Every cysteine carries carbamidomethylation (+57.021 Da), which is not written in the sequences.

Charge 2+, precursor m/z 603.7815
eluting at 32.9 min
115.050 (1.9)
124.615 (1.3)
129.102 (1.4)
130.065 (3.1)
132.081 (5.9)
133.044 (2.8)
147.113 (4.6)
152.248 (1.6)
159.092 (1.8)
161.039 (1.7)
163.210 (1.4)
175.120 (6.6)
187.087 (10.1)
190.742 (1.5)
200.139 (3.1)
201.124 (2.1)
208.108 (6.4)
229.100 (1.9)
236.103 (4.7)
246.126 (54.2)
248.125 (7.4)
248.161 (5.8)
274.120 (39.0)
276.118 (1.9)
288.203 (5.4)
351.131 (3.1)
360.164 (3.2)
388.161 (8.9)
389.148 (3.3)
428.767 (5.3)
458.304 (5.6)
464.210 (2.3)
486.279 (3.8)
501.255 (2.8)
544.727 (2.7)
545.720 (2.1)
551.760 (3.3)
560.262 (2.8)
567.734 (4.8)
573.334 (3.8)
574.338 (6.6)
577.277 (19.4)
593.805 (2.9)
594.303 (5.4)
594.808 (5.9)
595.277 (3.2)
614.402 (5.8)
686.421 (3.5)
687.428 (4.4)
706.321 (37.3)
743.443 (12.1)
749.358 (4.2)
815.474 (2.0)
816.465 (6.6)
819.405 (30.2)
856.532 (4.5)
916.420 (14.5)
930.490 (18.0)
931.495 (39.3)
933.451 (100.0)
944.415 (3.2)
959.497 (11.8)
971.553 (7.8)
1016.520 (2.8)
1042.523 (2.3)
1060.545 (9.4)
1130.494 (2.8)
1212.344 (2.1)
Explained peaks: 175.120: y1 +R, 288.203: y2 +L, 577.277: y4 +CE, 706.321: y5 +E, 819.405: y6 +L, 933.451: y7 +N, 560.262: y8(2+) +W, 274.120: b2 +SW, 388.161: b3 +N, 916.420: y7-NH3, 551.760: y8-NH3(2+), 246.126: a2, 360.164: a3, 595.277: parent-NH3(2+), 133.044: Imm-C(cam), 159.092: Imm-W
Top hit: SWNLECELR 99%
Matched intensity: 55%; Bonds covered: 7 of 8; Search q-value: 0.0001; Source protein: Miniconductance mechanosensitive channel MscM (mscM, A0A0D8FUT0); Location: 314-322; Residues the ladder does not order: C6-E7

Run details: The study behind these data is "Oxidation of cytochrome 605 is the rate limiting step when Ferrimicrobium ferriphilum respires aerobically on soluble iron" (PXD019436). The biological source of the sample is Ferrimicrobium acidiphilum DSM 19497. Conditions of this sample: strain: DSM 19497; material: cells. Cleavage enzyme: trypsin. Mass spectrometer Orbitrap Fusion, fragmentation HCD.